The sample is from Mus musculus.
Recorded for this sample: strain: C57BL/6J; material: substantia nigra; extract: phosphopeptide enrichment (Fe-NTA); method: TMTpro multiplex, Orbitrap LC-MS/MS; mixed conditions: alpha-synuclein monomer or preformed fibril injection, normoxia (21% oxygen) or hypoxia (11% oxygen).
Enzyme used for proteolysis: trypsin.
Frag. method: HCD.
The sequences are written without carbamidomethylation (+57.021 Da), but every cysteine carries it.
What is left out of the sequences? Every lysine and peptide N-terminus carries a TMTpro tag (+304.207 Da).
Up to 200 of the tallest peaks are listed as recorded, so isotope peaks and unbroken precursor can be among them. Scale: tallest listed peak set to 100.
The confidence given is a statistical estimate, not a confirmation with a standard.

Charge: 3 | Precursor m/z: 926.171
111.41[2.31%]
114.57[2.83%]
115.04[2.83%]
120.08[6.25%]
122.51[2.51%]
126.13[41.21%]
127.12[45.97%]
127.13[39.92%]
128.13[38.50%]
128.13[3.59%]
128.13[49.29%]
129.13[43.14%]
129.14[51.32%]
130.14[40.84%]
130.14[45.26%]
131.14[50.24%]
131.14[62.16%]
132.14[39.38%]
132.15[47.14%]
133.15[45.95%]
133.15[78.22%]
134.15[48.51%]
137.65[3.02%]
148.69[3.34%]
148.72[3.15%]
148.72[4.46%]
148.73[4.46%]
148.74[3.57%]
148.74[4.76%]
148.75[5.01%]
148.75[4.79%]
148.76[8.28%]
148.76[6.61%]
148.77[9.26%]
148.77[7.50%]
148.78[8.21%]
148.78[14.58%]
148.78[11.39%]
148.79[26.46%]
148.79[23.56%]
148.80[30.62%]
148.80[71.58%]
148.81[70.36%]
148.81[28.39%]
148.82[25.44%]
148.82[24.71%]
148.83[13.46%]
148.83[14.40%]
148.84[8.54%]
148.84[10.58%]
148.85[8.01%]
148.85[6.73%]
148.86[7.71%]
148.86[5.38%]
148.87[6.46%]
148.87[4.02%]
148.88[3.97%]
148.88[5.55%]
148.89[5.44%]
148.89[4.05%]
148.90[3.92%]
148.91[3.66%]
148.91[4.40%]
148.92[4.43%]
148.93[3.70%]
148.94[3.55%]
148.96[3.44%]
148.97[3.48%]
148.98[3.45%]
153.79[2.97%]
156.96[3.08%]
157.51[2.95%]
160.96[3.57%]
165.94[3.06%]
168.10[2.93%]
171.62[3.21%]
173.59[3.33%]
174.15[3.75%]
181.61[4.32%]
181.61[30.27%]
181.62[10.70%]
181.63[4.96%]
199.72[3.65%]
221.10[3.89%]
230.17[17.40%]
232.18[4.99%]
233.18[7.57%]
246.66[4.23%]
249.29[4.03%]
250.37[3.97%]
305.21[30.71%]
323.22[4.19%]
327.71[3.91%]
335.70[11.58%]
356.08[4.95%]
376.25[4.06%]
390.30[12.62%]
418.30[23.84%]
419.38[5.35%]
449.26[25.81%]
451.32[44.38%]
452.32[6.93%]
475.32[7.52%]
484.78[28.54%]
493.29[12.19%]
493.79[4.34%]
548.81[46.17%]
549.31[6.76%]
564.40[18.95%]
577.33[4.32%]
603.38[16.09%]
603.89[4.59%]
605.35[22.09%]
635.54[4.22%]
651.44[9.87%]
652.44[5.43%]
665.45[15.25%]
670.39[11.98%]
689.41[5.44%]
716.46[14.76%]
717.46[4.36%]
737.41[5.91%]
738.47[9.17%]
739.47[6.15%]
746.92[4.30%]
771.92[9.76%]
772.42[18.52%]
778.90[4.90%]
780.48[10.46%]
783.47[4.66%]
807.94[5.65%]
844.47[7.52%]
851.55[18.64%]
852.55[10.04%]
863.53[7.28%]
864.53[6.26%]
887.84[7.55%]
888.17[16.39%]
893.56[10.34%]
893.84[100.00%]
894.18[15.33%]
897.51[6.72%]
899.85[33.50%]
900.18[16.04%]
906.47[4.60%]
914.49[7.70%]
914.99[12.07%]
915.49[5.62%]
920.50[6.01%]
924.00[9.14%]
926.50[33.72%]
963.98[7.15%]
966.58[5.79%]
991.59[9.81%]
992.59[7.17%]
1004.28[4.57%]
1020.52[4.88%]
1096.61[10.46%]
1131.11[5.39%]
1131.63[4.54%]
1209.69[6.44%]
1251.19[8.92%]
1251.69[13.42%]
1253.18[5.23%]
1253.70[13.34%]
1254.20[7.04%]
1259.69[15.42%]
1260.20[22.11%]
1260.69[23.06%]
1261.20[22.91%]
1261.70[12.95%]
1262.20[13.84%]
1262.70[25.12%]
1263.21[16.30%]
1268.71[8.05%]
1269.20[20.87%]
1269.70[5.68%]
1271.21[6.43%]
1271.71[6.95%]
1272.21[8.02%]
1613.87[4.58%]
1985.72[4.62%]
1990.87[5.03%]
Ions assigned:
y1: 451.32
y2: 564.40
y3: 651.44
y4: 738.47
y5: 851.55
y6: 966.58
b1: 418.30
b2: 475.32
b3: 603.38
b4: 716.46
b5: 863.53
b6: 991.59
b11 2+: 737.41
y11-H2O 2+: 778.90
y14-H3PO4 2+: 844.47
y19-H3PO4 2+: 1131.11
b12-H3PO4 2+: 771.92
b13-H3PO4: 1613.87
b15-H3PO4 2+: 914.49
a1: 390.30
precursor-NH3 3+: 920.50
imm. F: 120.08
whole tag: 305.21
tag reporter: 126.13
tag reporter: 127.12
tag reporter: 127.13
tag reporter: 128.13
tag reporter: 128.13
tag reporter: 128.13
tag reporter: 129.13
tag reporter: 129.14
tag reporter: 130.14
tag reporter: 130.14
tag reporter: 131.14
tag reporter: 131.14
tag reporter: 132.14
tag reporter: 132.15
tag reporter: 133.15
tag reporter: 133.15
tag reporter: 134.15
y1 iso1: 452.32
y3 iso1: 652.44
b4 iso1: 717.46
y4 iso1: 739.47
y5 iso1: 852.55
b5 iso1: 864.53
b15-H3PO4 2+ iso1: 914.99
b15-H3PO4 2+ iso2: 915.49
b6 iso1: 992.59
Potential peptides:
  LGQLFQGPGRDS[Phospho]AVDLSSLK (0.99)
Formula: C107[13C]14H201N28[15N]4O39P
Explained intensity: 43%
Bond coverage: 13 of 19
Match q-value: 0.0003
From protein: Protein bassoon (Bsn, O88737)
Protein positions: 2006-2025